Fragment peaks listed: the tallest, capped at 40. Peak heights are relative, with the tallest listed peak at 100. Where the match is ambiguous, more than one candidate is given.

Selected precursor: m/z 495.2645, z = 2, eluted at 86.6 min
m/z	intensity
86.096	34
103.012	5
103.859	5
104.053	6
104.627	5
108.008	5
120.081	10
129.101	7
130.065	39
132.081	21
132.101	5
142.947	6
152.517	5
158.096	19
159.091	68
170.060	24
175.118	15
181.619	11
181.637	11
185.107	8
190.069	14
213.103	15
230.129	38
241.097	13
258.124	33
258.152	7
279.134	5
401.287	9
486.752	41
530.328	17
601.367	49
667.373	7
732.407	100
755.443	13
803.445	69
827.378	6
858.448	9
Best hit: WAMAELLR [more likely than not, 70%]; alternatively WAMAELIR [less likely, 30%]
Fragment annotation for the leading candidate:
86.096	34	imm. L/I
103.012	5	none
103.859	5	none
104.053	6	imm. M
104.627	5	none
108.008	5	none
120.081	10	none
129.101	7	none
130.065	39	none
132.081	21	none
132.101	5	none
142.947	6	none
152.517	5	none
158.096	19	none
159.091	68	imm. W
170.060	24	none
175.118	15	y1
181.619	11	none
181.637	11	none
185.107	8	none
190.069	14	none
213.103	15	none
230.129	38	a2
241.097	13	none
258.124	33	b2
258.152	7	none
279.134	5	none
401.287	9	y3
486.752	41	parent-NH3²⁺
530.328	17	y4
601.367	49	y5
667.373	7	none
732.407	100	y6
755.443	13	none
803.445	69	y7
827.378	6	none
858.448	9	none

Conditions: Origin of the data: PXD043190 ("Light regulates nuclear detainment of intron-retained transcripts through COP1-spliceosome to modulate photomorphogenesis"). Sample from Arabidopsis thaliana. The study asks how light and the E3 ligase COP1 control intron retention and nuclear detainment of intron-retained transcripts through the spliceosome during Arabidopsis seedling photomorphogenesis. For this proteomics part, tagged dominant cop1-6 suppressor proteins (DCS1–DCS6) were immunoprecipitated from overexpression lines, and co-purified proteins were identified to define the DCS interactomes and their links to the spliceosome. Sample details: genotype: DCS2 overexpression (YFP tag); treatment: immunoprecipitation bait DCS2 (YFP tag). The digestion used trypsin. Tandem mass spectra were obtained on Orbitrap Fusion by means of HCD fragmentation.